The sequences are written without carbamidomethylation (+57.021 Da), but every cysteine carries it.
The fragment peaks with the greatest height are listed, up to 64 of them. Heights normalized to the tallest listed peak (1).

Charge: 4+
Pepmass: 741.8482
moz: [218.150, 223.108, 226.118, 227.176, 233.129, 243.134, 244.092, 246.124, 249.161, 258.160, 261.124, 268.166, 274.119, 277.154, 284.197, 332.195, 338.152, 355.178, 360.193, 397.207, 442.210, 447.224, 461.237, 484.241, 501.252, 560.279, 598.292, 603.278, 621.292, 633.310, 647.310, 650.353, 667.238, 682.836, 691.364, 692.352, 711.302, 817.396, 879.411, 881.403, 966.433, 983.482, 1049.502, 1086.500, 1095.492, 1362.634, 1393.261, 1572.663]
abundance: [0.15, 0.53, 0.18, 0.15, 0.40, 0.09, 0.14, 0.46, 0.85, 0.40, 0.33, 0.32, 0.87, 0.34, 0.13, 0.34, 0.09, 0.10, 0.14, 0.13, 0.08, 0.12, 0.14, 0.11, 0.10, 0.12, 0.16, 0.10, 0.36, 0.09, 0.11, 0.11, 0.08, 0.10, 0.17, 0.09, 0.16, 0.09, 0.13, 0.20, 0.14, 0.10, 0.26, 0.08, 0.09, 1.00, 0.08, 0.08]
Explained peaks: 218.150 = y2 +AK; 332.195 = y3 +N; 461.237 = y4 +E; 598.292 = y5 +H; 879.411 = y8 +HGS; 966.433 = y9 +S; 1095.492 = y10 +E; 1362.634 = y13 +PGL; 633.310 = y17^3; 277.154 = b2 +YL; 621.292 = b5 +EQS; 881.403 = b7 +PY; 603.278 = b5-H2O; 1049.502 = b9-H2O; 249.161 = a2; 233.129 = internal-PY-CO; 243.134 = internal-LE; 244.092 = internal-EN; 246.124 = internal-SW-CO; 261.124 = internal-PY; 268.166 = internal-PGL; 274.119 = internal-SW; 360.193 = internal-PYV; 397.207 = internal-PGLE; 447.224 = internal-SPYV; 484.241 = internal-PGLES
Match: YLEQSPYVSWVSYPGLESHGSHENAK
P(correct): 90%
Formula: C134H190N34O43
Precursor error: -3.0 ppm
Share of listed intensity explained: 70%
Backbone bonds with an ion: 12 of 25
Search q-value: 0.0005
Source protein: O-acetylhomoserine aminocarboxypropyltransferase (SMACR_02379, A0A8S8ZSU4)
Location: 307-332
Species: Sordaria macrospora
Observed mass: 2963.364 Da

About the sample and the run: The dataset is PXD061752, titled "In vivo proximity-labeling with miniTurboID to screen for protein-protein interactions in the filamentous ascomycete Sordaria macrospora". Organism(s): Sordaria macrospora. Sample details: material: mycelium, biotin affinity-enriched proteins; medium: Biomalt maize medium. Protease used: trypsin. The spectra were recorded on Q Exactive HF. Charge deconvolution was applied to those fragments whose charge was readable.